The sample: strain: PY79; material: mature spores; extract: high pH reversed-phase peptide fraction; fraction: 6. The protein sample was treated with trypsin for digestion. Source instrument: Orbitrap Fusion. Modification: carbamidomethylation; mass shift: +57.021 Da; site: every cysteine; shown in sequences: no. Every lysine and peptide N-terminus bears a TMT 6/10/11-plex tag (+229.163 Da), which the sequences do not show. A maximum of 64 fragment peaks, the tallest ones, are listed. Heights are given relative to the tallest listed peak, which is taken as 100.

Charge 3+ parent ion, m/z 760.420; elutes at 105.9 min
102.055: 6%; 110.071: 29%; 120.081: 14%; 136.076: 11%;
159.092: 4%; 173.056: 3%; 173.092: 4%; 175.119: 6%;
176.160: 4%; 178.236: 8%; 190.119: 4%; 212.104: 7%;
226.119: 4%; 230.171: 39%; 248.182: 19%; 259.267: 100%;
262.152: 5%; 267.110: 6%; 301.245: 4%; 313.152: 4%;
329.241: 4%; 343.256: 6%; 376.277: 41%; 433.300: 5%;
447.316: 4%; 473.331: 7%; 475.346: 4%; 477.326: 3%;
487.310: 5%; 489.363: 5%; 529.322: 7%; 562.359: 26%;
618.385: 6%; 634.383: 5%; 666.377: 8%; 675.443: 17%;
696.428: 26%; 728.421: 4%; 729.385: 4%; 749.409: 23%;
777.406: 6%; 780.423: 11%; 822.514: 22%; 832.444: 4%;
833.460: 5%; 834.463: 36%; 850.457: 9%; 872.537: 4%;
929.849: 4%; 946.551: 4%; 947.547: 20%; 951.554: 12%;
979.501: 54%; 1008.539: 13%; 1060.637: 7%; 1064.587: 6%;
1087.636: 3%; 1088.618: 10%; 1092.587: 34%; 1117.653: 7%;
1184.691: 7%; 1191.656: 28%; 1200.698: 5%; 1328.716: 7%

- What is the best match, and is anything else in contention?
  VGTFDTELVHEFLWK - 99%

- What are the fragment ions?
  Imm-E: 102.06
Imm-H: 110.07
Imm-F: 120.08
Imm-W: 159.09
tag ion: 230.17
int(HE): 267.11
a1+: 301.25
b1+: 329.24
y1+: 376.28
b3+: 487.31
y2+: 562.36
b4+: 634.38
y3+: 675.44
b11++: 729.39
b5+: 749.41
y4+: 822.51
b6-H2O+: 832.44
b6+: 850.46
y5+: 951.55
b7+: 979.50
a8+: 1064.59
y6+: 1088.62
b8+: 1092.59
b9+: 1191.66
b10+: 1328.72

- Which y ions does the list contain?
  y1, y2, y3, y4, y5 and y6.

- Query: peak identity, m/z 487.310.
  At m/z 487.310: b3+, corresponding to the first 3 residues (VGT), charge 1+.

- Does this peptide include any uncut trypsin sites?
  No.